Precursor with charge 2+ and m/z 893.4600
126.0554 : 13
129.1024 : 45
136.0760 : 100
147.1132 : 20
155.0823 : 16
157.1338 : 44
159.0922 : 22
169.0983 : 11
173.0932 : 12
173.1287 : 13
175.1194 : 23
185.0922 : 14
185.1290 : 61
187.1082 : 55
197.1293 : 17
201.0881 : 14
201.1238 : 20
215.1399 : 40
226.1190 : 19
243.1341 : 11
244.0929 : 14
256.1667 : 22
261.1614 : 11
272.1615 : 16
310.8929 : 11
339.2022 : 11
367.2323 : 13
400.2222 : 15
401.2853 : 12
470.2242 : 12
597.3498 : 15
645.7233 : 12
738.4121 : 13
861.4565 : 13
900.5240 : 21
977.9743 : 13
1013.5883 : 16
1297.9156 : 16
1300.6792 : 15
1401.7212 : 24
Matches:
1) ALAETDGDIEAAVEILR (fairly confident)
Mods: none | Formula: C76H128N20O29 | Monoisotopic mass: 1784.9156 Da | Precursor error: -5.7 ppm | Explained intensity: 27% | Bonds covered: 8 of 16 | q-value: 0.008 | Neutral mass: 1784.905 Da
Fragment matches:
mz,ion
175.1194,y1 +R
401.2853,y3 +IL
900.5240,y8
1013.5883,y9 +I
1300.6792,y12 +DGD
1401.7212,y13 +T
185.1290,b2 +AL
256.1667,b3 +A
157.1338,a2

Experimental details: Recorded for this sample: organism: Mus musculus; material: feces. The proteins had been digested by trypsin. Instrument for these spectra: Q Exactive.